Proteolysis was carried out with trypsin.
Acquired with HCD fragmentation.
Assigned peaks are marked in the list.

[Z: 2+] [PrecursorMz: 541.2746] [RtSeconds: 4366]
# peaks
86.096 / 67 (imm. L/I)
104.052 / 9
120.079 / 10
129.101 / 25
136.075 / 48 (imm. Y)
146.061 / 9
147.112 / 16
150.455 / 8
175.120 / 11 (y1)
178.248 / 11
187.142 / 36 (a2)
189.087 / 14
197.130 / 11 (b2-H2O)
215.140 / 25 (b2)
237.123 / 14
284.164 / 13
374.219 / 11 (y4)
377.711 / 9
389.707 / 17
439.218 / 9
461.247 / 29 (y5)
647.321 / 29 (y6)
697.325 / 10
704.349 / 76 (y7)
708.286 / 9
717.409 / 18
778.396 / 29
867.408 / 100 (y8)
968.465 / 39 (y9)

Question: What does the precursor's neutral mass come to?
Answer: In daltons, 1080.535, from (m/z − 1.00728) × 2.

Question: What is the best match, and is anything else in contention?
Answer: ITYGWSAGAR (confidence 0.99)